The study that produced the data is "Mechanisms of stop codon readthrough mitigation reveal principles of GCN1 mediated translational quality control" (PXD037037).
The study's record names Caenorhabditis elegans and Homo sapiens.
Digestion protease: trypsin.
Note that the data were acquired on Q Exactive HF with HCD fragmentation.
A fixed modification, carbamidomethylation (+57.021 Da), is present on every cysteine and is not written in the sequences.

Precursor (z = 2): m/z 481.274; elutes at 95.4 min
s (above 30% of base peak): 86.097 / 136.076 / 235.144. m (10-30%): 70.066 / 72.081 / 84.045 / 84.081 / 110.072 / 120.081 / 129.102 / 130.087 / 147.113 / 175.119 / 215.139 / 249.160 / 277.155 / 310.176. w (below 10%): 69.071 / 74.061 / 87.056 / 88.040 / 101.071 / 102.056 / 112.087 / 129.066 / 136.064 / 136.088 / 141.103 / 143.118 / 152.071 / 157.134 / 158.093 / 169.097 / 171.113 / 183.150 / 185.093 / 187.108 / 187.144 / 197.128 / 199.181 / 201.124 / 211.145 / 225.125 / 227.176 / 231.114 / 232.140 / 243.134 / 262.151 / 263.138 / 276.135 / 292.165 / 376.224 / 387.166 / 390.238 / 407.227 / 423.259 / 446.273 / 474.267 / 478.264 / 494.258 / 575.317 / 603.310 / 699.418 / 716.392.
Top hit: YVYLIYK (confidence 85%)
Explained intensity: 60%
Backbone bonds with an ion: 4 of 6
Measured neutral mass: 960.533 Da
Peak annotations: 72.081 [Imm-V] | 84.081 [Imm-K-NH3] | 86.097 [Imm-L/I] | 129.102 [y1-H2O+] | 130.087 [y1-NH3+] | 136.076 [Imm-Y] | 147.113 [y1+] | 199.181 [internal LI-CO] | 227.176 [internal LI] | 235.144 [a2+] | 249.160 [internal YL-CO] | 263.138 [b2+] | 277.155 [internal YL] | 292.165 [y2-H2O+] | 310.176 [y2+] | 376.224 [internal VYL] | 390.238 [internal YLI] | 423.259 [y3+]